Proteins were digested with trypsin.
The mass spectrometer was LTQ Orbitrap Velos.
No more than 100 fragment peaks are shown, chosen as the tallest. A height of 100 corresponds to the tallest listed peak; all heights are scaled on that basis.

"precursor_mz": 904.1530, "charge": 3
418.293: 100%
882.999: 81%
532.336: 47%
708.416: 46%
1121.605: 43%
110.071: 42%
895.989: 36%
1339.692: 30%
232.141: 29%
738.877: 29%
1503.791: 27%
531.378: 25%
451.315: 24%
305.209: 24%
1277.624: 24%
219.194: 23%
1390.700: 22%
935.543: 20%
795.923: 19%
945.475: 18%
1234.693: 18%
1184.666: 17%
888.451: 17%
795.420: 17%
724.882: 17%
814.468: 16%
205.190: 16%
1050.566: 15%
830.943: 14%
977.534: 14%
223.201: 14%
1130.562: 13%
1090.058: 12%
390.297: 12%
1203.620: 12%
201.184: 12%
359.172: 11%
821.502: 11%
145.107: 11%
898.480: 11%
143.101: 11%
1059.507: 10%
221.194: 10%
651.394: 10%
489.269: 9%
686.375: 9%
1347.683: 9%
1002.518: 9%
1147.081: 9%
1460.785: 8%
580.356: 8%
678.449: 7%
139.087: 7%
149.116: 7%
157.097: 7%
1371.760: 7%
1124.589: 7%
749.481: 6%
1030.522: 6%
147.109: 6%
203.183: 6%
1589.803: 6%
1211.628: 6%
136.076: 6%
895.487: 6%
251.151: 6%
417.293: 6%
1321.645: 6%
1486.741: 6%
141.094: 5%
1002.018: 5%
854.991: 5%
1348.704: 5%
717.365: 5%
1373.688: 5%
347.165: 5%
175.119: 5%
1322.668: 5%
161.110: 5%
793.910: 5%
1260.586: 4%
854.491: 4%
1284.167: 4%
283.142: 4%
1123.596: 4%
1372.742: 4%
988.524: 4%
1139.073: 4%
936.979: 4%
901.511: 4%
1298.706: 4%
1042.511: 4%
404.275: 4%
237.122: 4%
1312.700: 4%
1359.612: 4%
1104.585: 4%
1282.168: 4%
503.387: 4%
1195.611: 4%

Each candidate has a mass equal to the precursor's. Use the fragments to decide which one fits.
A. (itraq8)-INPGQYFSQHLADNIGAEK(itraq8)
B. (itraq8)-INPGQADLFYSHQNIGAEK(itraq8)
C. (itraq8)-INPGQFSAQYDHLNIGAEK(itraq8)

Answer: A
Matches (b and y ions) = 29 for A, 16 for B and 16 for C.

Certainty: 0.99
Fragment ions: Imm-H (110.07); Imm-Y (136.08); internal HL (251.15); cleaved tag (305.21); a1 (390.30); b1 (418.29); y1 (451.32); b2 (532.34); y2 (580.36); y3 (651.39); y10 2+ (686.38); y4 (708.42); b10 2+ (738.88); y12 2+ (793.91); b11 2+ (795.42); b11 2+ isotope (795.92); b5 (814.47); y5 (821.50); b12 2+ (830.94); b13 2+ (888.45); parent-NH3 3+ (898.48); y6 (935.54); b14 2+ (945.48); b6 (977.53); b15 2+ (1002.02); b15 2+ isotope (1002.52); b16 2+ (1030.52); y7 (1050.57); y17 2+ (1090.06); y8-NH3 (1104.59); y8 (1121.61); b7 (1124.59); b18 2+ (1130.56); y18 2+ (1147.08); b8 (1211.63); y9 (1234.69); b9-NH3 (1322.67); b9 (1339.69); y10 (1371.76)